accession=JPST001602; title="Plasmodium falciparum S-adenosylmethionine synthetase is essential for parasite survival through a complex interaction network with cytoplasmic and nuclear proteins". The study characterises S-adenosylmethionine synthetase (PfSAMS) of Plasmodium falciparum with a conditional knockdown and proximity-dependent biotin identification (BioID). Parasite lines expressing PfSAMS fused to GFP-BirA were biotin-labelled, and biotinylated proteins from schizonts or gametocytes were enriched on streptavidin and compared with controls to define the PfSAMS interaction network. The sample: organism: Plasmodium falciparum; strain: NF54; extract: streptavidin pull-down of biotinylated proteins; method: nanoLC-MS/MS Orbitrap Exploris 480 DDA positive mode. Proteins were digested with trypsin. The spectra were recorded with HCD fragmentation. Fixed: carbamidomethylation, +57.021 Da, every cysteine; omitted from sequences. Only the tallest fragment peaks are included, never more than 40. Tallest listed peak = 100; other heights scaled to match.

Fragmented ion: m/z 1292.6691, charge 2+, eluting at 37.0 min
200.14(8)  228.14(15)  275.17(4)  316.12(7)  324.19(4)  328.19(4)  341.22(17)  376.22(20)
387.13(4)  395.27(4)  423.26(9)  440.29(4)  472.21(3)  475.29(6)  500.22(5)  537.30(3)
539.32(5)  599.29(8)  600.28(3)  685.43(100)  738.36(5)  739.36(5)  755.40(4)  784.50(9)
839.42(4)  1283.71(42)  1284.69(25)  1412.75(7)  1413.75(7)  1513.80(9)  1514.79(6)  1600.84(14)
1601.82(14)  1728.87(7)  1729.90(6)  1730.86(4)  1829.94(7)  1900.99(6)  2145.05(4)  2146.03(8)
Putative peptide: QVLVDEATQSTEPECLVPLVTGAK
Match probability: 0.99
PTMs: only the fixed ones; Formula: C111H186N28O40S; Theoretical neutral mass: 2583.3102 Da; Backbone bonds with an ion: 14 of 23; Measured neutral mass: 2583.324 Da; Order not shown by the fragments: Q1-V2, D5-E6, T8-Q9, P13-L16, P18-L19, G22-K24
Annotation: 685.43 y7, 1283.71 y12, 376.22 y4, 341.22 b3, 228.14 b2, 1600.84 y15, 784.50 y8, 1513.80 y14, 423.26 b4-NH3, 599.29 internal-PECLV, 200.14 a2, 1829.94 y17, 1413.75 y13 isotope, 1412.75 y13, 316.12 internal-DEA, 1900.99 y18, 475.29 y5, 738.36 b7-NH3, 500.22 internal-PECL, 539.32 internal-PLVTGA, 755.40 b7, 275.17 y3, 440.29 b4, 328.19 internal-LVD, 324.19 b3-NH3, 839.42 b8-NH3, 2145.05 y20, 387.13 internal-PEC, 537.30 b5-H2O